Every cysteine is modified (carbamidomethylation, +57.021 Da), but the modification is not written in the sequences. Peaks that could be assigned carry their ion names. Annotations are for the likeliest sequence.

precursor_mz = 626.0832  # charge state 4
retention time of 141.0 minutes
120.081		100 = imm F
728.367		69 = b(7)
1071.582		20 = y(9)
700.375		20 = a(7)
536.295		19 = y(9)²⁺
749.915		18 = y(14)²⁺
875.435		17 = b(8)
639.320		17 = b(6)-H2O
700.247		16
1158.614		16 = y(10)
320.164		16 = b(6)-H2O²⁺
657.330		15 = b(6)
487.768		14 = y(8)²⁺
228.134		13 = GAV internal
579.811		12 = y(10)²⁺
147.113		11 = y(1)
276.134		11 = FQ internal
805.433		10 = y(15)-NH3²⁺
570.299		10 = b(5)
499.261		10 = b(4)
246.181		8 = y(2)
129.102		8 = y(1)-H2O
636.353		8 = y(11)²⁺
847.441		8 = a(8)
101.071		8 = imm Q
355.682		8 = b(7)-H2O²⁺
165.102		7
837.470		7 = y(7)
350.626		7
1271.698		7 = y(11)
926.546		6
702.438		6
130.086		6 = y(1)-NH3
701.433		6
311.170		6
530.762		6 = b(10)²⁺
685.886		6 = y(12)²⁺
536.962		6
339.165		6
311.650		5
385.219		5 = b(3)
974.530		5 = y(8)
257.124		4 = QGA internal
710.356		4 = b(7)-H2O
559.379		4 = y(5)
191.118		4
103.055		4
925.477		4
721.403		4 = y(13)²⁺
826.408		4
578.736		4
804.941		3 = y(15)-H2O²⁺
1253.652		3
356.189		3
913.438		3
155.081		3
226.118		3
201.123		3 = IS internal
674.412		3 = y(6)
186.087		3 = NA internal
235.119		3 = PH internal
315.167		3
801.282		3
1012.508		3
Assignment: RLDNASAFQGAVISPHYDSLLVK - 99%
Modified residues: none | Chemical formula: C112H177N31O34 | Calculated monoisotopic mass: 2500.3074 Da | Precursor mass error: -1.5 ppm | Bond coverage: 18 of 22 | Source protein: Pyruvate carboxylase, mitochondrial (PC, P11498) | Protein positions: 406-428 | Protein's organism: Homo sapiens | Measured neutral mass: 2500.304 Da | Cleavage: one end was not made by the enzyme | Stretches of unproven order: R1-D3, S19-L21

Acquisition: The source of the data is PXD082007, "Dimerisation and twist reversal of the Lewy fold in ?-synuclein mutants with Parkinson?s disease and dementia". The sample was taken from Homo sapiens. Experimental condition: material: brain; extract: sarkosyl-insoluble fraction; method: label-free LC-MS/MS, Q Exactive Plus. Enzymatic digestion was performed using trypsin. The method of fragmentation was HCD.